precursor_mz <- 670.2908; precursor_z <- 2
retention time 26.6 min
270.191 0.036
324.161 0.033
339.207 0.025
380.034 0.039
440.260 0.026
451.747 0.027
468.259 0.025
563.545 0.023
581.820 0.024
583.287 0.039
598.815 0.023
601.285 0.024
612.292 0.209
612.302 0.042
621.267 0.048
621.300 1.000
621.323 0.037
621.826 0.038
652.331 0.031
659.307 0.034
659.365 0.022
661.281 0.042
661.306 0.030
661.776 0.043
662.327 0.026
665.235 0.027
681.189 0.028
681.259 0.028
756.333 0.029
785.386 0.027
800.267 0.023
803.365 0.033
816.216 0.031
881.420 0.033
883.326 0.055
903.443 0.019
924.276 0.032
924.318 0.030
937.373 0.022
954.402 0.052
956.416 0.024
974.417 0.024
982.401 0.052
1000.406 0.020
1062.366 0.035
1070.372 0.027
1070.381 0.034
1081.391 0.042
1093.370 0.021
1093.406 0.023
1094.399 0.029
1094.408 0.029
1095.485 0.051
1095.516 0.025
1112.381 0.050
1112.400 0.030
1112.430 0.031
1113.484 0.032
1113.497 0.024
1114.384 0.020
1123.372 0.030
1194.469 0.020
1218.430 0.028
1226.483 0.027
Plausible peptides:
1. RLS[Phospho]EDY[Phospho]GVLK, 99%
Share of listed intensity explained: 50%
From protein: Peroxiredoxin-2 (PRDX2, P32119)
Protein positions: 110-119
Taxon: Homo sapiens
Neutral mass: 1338.567 Da
Explained peaks:
- 270.191: b2
- 339.207: b3-H3PO4
- 468.259: b4-H3PO4
- 583.287: b5-H3PO4
- 621.300: precursor-H3PO4++
- 659.307: y5
- 661.281: precursor-H2O++
- 661.776: precursor-NH3++
- 681.259: b5
- 756.333: y6-H2O
- 883.326: b7-H3PO4
- 924.276: b6
- 982.401: b8-H3PO4
- 1062.366: b8-H2O
- 1070.381: y8
- 1095.485: b9-H3PO4

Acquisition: Organism(s): Homo sapiens. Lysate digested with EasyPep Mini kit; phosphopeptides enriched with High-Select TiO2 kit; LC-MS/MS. Sample conditions: strain: HEK293T; material: cell lysate; extract: TiO2 phosphopeptide enrichment. Proteolysis: trypsin.